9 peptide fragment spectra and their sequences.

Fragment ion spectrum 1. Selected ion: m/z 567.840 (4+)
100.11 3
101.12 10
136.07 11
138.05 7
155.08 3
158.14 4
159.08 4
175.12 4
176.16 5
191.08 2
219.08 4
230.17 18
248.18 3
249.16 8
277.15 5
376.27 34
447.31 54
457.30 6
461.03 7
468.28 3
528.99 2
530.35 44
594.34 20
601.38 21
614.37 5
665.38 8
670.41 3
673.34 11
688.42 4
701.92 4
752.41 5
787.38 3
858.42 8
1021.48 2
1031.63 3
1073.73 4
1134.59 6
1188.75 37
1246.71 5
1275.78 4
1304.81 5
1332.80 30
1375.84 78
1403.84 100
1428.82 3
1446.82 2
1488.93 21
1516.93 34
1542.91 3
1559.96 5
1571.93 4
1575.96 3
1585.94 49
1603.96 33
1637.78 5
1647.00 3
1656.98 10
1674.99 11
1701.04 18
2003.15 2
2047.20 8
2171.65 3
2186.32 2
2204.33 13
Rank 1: [TMT6plex]-K[TMT6plex]K[TMT6plex]EDSGAISAM[Oxidation]AK[TMT6plex]
Conf.: secure, 99%
Modifications: a TMT 6/10/11-plex tag on the N-terminus, a TMT 6/10/11-plex tag on K1, a TMT 6/10/11-plex tag on K2, oxidation on M11 and a TMT 6/10/11-plex tag on K13 | Elemental formula: C87[13C]16H178N20[15N]4O29S | Theoretical neutral mass: 2267.3330 Da | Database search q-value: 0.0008 | Protein's organism: Nematostella vectensis | Neutral mass: 2267.331 Da
Interpreted peaks: 159.08 int SA, 191.08 int AM[Oxidation]-CO, 219.08 int AM[Oxidation], 230.17 whole tag, 376.27 y1, 447.31 y2, 530.35 y3-CH4SO, 594.34 y3, 601.38 y4-CH4SO, 665.38 y4, 688.42 y5-CH4SO, 752.41 y5, 1073.73 b3, 1188.75 b4, 1275.78 b5, 1304.81 a6, 1332.80 b6, 1375.84 a7, 1403.84 b7, 1488.93 a8, 1516.93 b8, 1575.96 a9, 1585.94 b9-H2O, 1603.96 b9, 1647.00 a10, 1656.98 b10-H2O, 1674.99 b10

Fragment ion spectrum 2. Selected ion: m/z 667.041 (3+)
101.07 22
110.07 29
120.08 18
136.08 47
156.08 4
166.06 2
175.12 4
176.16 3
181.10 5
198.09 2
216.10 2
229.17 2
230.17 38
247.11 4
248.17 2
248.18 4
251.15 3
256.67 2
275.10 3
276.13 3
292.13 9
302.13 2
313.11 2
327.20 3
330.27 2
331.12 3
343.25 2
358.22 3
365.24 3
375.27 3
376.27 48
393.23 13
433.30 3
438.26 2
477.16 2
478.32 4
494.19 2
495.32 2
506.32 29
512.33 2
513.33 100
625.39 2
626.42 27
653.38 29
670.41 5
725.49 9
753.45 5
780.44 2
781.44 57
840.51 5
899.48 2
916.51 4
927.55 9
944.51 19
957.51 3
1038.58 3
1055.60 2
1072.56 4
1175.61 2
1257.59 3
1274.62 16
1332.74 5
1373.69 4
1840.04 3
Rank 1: [TMT6plex]-YIFQYQSDVIHK[TMT6plex]
Conf.: secure, 99%
Modifications: a TMT 6/10/11-plex tag on the N-terminus and a TMT 6/10/11-plex tag on K12 | Elemental formula: C89[13C]8H145N19[15N]2O24 | Theoretical neutral mass: 1998.0980 Da | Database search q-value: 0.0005 | Protein's organism: Nematostella vectensis | Neutral mass: 1998.101 Da
Interpreted peaks: 101.07 imm Q, 110.07 imm H, 120.08 imm F, 136.08 imm Y, 198.09 int QS-H2O, 216.10 int QS, 230.17 whole tag, 251.15 int IH, 276.13 int FQ, 292.13 int QY, 302.13 int SDV, 313.11 int QSD-H2O, 331.12 int QSD, 365.24 a1, 376.27 y1, 393.23 b1, 478.32 a2, 494.19 int YQSD, 495.32 y2-H2O, 506.32 b2, 513.33 y2, 625.39 a3, 626.42 y3, 653.38 b3, 725.49 y4, 753.45 a4, 781.44 b4, 840.51 y5, 916.51 a5, 927.55 y6, 944.51 b5, 1038.58 y7-NH3, 1055.60 y7, 1072.56 b6, 1257.59 b8-NH3, 1274.62 b8, 1373.69 b9

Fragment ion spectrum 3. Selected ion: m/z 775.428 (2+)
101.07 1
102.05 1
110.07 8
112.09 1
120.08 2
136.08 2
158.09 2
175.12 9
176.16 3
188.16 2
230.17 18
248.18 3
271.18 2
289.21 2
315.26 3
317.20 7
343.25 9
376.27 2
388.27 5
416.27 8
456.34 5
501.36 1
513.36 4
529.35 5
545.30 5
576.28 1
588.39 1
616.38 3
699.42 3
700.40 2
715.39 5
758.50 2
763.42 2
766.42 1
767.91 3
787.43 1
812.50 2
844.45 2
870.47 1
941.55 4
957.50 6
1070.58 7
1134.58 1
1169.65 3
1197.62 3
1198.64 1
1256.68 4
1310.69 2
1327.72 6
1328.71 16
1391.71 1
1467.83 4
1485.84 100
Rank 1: [TMT6plex]-SVISM[Oxidation]IEEQLR
Conf.: secure, 99%
Modifications: a TMT 6/10/11-plex tag on the N-terminus and oxidation on M5 | Elemental formula: C63[13C]4H117N16[15N]O22S | Theoretical neutral mass: 1548.8384 Da | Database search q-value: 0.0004 | Protein's organism: Nematostella vectensis | Neutral mass: 1548.841 Da
Interpreted peaks: 101.07 imm Q, 102.05 imm E, 112.09 imm R-NH3, 158.09 y1-NH3, 175.12 y1, 230.17 whole tag, 271.18 y2-NH3, 289.21 a1, 317.20 b1, 388.27 a2, 416.27 b2, 501.36 a3, 529.35 b3, 545.30 y4, 588.39 a4, 616.38 b4, 699.42 b5-CH4SO, 763.42 b5, 766.42 parent-H2O++, 787.43 y6, 812.50 b6-CH4SO, 941.55 b7-CH4SO, 957.50 y8-CH4SO, 1070.58 y9-CH4SO, 1134.58 b8, 1169.65 y10-CH4SO, 1198.64 b9-CH4SO

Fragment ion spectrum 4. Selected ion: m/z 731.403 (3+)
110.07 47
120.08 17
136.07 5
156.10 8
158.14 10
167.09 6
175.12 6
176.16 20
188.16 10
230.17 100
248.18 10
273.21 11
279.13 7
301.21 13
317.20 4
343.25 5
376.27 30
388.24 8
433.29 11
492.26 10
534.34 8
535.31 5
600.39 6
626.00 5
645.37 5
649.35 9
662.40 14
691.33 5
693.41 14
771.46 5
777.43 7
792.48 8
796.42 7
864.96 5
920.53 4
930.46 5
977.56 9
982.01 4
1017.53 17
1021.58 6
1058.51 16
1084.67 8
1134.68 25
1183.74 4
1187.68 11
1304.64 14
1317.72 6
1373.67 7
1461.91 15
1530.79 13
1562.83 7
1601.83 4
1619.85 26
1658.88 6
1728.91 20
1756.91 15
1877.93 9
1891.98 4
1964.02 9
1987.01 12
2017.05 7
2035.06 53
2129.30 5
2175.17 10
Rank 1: [TMT6plex]-ASFNFFDK[TMT6plex]DQTGK[TMT6plex]
Conf.: secure, 99%
Modifications: a TMT 6/10/11-plex tag on the N-terminus, a TMT 6/10/11-plex tag on K8 and a TMT 6/10/11-plex tag on K13 | Elemental formula: C92[13C]12H157N20[15N]3O28 | Theoretical neutral mass: 2191.1882 Da | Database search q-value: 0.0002 | Neutral mass: 2191.187 Da
Interpreted peaks: 120.08 imm F, 230.17 whole tag, 273.21 a1, 301.21 b1, 376.27 y1, 388.24 b2, 433.29 y2, 534.34 y3, 535.31 b3, 645.37 y4-NH3, 649.35 b4, 662.40 y4, 777.43 y5, 1058.51 b7, 1134.68 y6, 1530.79 b9, 1891.98 y12

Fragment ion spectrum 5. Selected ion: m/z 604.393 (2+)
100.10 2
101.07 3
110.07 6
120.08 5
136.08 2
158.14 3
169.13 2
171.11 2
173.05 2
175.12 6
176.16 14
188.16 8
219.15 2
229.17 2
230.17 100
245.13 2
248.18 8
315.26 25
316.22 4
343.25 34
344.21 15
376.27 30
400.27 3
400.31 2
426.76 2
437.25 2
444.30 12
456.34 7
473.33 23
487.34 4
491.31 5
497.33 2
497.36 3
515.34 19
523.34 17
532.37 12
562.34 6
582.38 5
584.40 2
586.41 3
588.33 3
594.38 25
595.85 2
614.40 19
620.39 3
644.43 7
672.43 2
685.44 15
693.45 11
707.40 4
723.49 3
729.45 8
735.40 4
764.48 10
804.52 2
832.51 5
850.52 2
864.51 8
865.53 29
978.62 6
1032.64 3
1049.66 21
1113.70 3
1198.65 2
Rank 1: [TMT6plex]-ITAVAFK[TMT6plex]
Conf.: secure, 99%
Modifications: a TMT 6/10/11-plex tag on the N-terminus and a TMT 6/10/11-plex tag on K7 | Elemental formula: C52[13C]8H100N10[15N]2O13 | Theoretical neutral mass: 1206.7742 Da | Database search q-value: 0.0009 | Protein's organism: Nematostella vectensis | Neutral mass: 1206.771 Da
Interpreted peaks: 120.08 imm F, 171.11 int AV, 230.17 whole tag, 315.26 a1, 343.25 b1, 376.27 y1, 444.30 b2, 487.34 a3, 497.33 b3-H2O, 515.34 b3, 523.34 y2, 586.41 a4, 594.38 y3, 614.40 b4, 685.44 b5, 693.45 y4, 764.48 y5, 832.51 b6, 865.53 y6

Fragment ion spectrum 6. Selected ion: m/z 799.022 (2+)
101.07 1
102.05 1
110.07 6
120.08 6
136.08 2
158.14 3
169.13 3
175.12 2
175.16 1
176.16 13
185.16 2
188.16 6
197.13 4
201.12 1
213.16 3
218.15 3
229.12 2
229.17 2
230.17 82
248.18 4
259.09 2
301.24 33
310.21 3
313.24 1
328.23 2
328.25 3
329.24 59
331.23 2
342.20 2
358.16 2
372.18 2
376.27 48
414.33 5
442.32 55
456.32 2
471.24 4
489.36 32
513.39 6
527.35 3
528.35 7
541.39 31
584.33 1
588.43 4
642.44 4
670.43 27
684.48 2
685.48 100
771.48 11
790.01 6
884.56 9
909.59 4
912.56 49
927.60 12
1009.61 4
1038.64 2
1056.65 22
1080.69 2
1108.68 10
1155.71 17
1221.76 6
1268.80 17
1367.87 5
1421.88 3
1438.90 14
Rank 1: [TMT6plex]-VLVEELPVLK[TMT6plex]
Conf.: secure, 99%
Modifications: a TMT 6/10/11-plex tag on the N-terminus and a TMT 6/10/11-plex tag on K10 | Elemental formula: C70[13C]8H135N13[15N]2O19 | Theoretical neutral mass: 1596.0268 Da | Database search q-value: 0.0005 | Protein's organism: Nematostella vectensis | Neutral mass: 1596.029 Da
Interpreted peaks: 102.05 imm E, 169.13 int PV-CO, 185.16 int LV-CO, 197.13 int PV, 201.12 int VE-CO, 213.16 int LV, 229.12 int VE, 230.17 whole tag, 259.09 int EE, 301.24 a1, 310.21 int LPV, 329.24 b1, 342.20 int LVE, 358.16 int VEE, 372.18 int EEL, 376.27 y1, 414.33 a2, 442.32 b2, 471.24 int LVEE, 489.36 y2, 513.39 a3, 541.39 b3, 588.43 y3, 642.44 a4, 670.43 b4, 685.48 y4, 790.01 parent-H2O++, 884.56 a6, 909.59 y6-H2O, 912.56 b6, 927.60 y6, 1009.61 b7, 1038.64 y7-H2O, 1056.65 y7, 1080.69 a8, 1108.68 b8, 1155.71 y8, 1221.76 b9, 1268.80 y9

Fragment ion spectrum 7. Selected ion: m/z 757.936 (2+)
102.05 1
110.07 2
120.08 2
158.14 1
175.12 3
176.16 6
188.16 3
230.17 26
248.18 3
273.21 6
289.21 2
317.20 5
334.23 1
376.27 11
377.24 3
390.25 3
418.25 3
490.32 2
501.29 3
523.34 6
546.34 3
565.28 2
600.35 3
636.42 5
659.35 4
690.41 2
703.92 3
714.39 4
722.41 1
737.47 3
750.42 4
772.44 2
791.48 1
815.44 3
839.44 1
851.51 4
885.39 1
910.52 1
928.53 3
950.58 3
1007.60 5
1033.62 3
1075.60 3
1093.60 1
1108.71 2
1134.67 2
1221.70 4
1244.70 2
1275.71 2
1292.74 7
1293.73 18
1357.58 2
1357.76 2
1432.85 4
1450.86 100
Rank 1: [TMT6plex]-STM[Oxidation]VNTLFK[TMT6plex]
Conf.: secure, 99%
Modifications: a TMT 6/10/11-plex tag on the N-terminus, oxidation on M3 and a TMT 6/10/11-plex tag on K9 | Elemental formula: C62[13C]8H117N13[15N]2O19S | Theoretical neutral mass: 1513.8580 Da | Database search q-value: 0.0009 | Neutral mass: 1513.857 Da
Interpreted peaks: 120.08 imm F, 230.17 whole tag, 289.21 a1, 317.20 b1, 376.27 y1, 390.25 a2, 418.25 b2, 501.29 b3-CH4SO, 523.34 y2, 565.28 b3, 600.35 b4-CH4SO, 636.42 y3, 714.39 b5-CH4SO, 737.47 y4, 815.44 b6-CH4SO, 851.51 y5, 928.53 b7-CH4SO, 950.58 y6, 1033.62 y7-CH4SO, 1075.60 b8-CH4SO, 1134.67 y8-CH4SO

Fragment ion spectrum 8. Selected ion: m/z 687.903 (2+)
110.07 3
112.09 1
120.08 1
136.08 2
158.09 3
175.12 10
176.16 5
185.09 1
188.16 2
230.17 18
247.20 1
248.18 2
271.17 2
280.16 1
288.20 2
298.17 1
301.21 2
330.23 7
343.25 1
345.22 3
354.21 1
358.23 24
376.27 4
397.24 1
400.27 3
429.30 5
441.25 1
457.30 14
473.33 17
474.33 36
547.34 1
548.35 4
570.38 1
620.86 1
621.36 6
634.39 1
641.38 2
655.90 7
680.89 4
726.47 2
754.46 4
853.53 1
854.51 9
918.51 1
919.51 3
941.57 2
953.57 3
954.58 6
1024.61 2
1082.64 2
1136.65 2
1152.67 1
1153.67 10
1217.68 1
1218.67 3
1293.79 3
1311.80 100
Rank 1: [TMT6plex]-QVPSIVSM[Oxidation]LR
Conf.: secure, 99%
Modifications: a TMT 6/10/11-plex tag on the N-terminus and oxidation on M8 | Elemental formula: C57[13C]4H108N15[15N]O17S | Theoretical neutral mass: 1373.7904 Da | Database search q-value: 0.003 | Protein's organism: Nematostella vectensis | Neutral mass: 1373.791 Da
Interpreted peaks: 112.09 imm R-NH3, 158.09 y1-NH3, 175.12 y1, 230.17 whole tag, 271.17 y2-NH3, 280.16 int PSI-H2O, 288.20 y2, 298.17 int PSI, 330.23 a1, 358.23 b1, 397.24 int VPSI, 429.30 a2, 457.30 b2, 641.38 b4, 655.90 parent-CH4SO++, 726.47 a5, 754.46 b5, 853.53 b6, 854.51 y8-CH4SO, 918.51 y8, 953.57 y9-CH4SO

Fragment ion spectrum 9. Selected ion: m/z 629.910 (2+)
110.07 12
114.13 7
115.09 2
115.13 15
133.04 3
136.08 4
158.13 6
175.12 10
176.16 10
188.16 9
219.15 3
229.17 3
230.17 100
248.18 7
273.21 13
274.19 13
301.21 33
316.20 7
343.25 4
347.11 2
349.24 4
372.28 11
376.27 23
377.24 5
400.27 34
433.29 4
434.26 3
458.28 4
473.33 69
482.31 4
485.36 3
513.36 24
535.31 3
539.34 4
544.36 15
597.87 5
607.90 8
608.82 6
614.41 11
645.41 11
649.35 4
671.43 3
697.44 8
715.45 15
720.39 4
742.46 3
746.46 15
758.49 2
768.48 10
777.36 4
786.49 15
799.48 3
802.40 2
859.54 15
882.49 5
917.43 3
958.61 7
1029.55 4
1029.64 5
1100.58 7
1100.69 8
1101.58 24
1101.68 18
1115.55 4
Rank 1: [TMT6plex]-AVLTTAPK[TMT6plex]
Conf.: secure, 99%
Modifications: a TMT 6/10/11-plex tag on the N-terminus and a TMT 6/10/11-plex tag on K8 | Elemental formula: C52[13C]8H105N11[15N]2O15 | Theoretical neutral mass: 1257.8062 Da | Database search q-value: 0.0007 | Protein's organism: Nematostella vectensis | Neutral mass: 1257.805 Da
Interpreted peaks: 230.17 whole tag, 273.21 a1, 301.21 b1, 372.28 a2, 376.27 y1, 400.27 b2, 473.33 y2, 485.36 a3, 513.36 b3, 544.36 y3, 614.41 b4, 645.41 y4, 697.44 b5-H2O, 715.45 b5, 746.46 y5, 758.49 a6, 768.48 b6-H2O, 786.49 b6, 859.54 y6, 958.61 y7

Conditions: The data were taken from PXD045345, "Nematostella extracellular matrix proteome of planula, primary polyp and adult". Organism(s): Nematostella vectensis. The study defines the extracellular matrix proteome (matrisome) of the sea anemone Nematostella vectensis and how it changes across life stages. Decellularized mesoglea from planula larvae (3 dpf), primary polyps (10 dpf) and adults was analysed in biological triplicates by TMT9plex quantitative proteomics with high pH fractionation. Proteolysis was carried out with trypsin. Mass spectrometer used: Q Exactive.